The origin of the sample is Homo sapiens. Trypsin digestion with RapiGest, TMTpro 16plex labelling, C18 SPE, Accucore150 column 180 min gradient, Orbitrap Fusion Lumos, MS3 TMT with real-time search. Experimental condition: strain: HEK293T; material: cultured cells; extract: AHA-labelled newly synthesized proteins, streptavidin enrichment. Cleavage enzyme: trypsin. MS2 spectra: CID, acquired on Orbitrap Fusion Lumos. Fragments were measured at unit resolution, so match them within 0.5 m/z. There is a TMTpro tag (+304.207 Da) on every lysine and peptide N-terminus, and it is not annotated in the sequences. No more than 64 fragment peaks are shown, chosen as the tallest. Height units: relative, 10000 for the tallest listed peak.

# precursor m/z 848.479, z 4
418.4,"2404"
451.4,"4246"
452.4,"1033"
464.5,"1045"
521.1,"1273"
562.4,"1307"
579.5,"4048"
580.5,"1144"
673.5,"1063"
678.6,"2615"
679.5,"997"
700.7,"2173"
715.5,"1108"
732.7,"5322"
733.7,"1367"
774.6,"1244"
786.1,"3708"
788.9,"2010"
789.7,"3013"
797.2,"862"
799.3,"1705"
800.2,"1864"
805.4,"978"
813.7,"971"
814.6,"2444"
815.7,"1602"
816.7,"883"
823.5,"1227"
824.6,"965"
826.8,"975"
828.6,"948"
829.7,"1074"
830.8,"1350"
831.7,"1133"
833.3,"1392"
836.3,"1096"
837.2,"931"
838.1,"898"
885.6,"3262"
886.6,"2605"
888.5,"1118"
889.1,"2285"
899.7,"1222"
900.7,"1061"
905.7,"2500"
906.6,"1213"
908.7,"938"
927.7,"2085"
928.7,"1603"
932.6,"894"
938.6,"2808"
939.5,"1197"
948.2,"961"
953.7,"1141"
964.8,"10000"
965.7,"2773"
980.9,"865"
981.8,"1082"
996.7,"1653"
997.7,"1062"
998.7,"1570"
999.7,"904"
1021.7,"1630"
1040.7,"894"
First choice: IPSLVILDDESEAQLPEFLADIVQK
ID confidence: 0.99
Could also be: none
Modifications: only the fixed ones
Formula: C142[13C]14H254N30[15N]4O48
Matched intensity: 39%
Backbone bonds with an ion: 10 of 24
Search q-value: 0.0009
From protein: Sacsin (SACS, Q9NZJ4)
Residues: 822-846
Species: Homo sapiens
Stretches of unproven order: P2-L4, D8-E10, S11-L15, P16-I22
Ion assignments:
* 418.4 = b1
* 451.4 = y1
* 452.4 = y1 iso1
* 562.4 = y2-NH3
* 579.5 = y2
* 580.5 = y2 iso1
* 678.6 = y3
* 679.5 = y3 iso1
* 715.5 = b4
* 732.7 = y10++
* 774.6 = y4-NH3
* 814.6 = b5
* 815.7 = b5 iso1
* 927.7 = b6
* 964.8 = b15++
* 996.7 = y15++
* 1040.7 = b7